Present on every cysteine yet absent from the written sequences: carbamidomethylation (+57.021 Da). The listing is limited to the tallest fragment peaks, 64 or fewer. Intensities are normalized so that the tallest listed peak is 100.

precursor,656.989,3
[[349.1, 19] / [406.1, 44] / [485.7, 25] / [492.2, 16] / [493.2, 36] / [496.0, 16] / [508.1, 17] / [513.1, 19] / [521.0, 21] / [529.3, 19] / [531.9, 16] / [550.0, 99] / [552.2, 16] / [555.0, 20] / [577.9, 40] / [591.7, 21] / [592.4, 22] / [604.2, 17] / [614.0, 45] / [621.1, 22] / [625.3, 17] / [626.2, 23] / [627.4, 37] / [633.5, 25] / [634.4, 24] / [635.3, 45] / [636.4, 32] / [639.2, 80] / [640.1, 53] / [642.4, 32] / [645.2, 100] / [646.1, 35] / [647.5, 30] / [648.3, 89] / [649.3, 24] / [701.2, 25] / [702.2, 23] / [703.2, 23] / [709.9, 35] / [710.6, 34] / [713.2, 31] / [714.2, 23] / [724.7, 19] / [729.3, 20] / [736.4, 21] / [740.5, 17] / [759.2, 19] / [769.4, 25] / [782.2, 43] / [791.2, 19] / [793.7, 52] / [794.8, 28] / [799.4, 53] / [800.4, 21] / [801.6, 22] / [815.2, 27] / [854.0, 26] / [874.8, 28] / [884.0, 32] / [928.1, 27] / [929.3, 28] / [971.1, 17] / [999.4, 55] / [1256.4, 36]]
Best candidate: DSGLDTIILAGAEYGSGSSR
Match confidence: confident
Other possibilities: n/a
Modifications: none | Chemical formula: C82H133N23O33 | Monoisotopic mass: 1967.9436 Da | Explained intensity: 31% | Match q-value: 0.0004 | Species: Ceratopteris richardii
Labelled peaks: [(550.0, "y6"), (999.4, "b10"), (799.4, "y16^2"), (406.1, "y4"), (782.2, "b16^2"), (577.9, "y12^2"), (1256.4, "b13"), (493.2, "y5"), (884.0, "y18^2"), (713.2, "y7"), (874.8, "y18-18^2"), (815.2, "b8"), (701.2, "b14-18^2"), (485.7, "y10^2"), (521.0, "y11^2"), (349.1, "y3"), (625.3, "y13-18^2")]

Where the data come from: The sample derives from Ceratopteris richardii. The sample: run type: fraction series; material: frond extract; extract: native extract, size exclusion chromatography. The protease used was trypsin. Acquisition was done on Orbitrap Fusion. Low-resolution MS/MS; allow 0.5 m/z on fragment masses.